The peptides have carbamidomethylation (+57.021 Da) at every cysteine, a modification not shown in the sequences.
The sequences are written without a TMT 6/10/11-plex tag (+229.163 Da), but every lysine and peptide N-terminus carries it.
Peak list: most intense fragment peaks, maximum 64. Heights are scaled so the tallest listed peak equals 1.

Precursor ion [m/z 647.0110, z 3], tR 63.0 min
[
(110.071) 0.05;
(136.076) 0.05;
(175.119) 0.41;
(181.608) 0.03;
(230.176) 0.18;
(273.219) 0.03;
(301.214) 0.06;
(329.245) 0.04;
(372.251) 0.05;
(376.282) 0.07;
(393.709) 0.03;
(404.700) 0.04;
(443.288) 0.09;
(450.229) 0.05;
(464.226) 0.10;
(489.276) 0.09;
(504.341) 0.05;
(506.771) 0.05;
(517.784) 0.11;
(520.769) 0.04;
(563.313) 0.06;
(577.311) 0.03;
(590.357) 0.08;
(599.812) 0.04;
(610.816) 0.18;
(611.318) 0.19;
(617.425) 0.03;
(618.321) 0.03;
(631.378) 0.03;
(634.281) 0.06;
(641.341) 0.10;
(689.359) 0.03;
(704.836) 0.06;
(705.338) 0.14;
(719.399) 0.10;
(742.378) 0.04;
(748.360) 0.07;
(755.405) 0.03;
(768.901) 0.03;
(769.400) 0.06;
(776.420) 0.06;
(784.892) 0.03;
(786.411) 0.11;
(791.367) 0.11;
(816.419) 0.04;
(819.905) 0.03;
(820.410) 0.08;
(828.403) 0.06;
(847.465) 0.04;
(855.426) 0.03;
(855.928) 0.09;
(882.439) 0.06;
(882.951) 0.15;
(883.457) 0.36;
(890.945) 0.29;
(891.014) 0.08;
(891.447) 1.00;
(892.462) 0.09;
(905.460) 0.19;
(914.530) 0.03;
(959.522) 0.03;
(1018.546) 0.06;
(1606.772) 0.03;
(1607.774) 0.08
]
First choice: no peptide assigned

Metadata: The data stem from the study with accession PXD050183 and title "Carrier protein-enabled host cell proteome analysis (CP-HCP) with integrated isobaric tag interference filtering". The sample was taken from Escherichia coli. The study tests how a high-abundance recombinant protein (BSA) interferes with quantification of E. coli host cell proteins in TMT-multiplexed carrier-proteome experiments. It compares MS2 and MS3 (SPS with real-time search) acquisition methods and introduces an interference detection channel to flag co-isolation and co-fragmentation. Digestion was done with trypsin. Mass spectrometer: Orbitrap Fusion. Fragmentation method: HCD.